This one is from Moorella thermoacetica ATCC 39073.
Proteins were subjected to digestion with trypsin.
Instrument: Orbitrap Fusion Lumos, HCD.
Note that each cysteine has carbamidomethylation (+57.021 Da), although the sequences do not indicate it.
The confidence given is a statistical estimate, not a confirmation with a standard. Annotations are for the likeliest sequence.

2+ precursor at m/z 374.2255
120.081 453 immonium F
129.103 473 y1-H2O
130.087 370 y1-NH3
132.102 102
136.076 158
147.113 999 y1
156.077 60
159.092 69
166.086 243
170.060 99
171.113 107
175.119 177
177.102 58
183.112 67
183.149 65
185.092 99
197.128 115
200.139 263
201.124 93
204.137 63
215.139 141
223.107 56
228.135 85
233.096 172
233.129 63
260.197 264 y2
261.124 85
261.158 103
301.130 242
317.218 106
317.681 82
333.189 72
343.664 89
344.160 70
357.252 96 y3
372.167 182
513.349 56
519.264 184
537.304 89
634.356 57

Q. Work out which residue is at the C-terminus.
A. Lysine (K)

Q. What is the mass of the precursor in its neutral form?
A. 746.436 Da, from (m/z − 1.00728) × 2.

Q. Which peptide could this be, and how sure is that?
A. SGFVPIK - 90%

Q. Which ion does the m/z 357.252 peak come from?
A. That's y3 at m/z 357.252, in other words the last 3 residues (PIK), charge 1+.

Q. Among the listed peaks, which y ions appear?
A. y1, y2 and y3.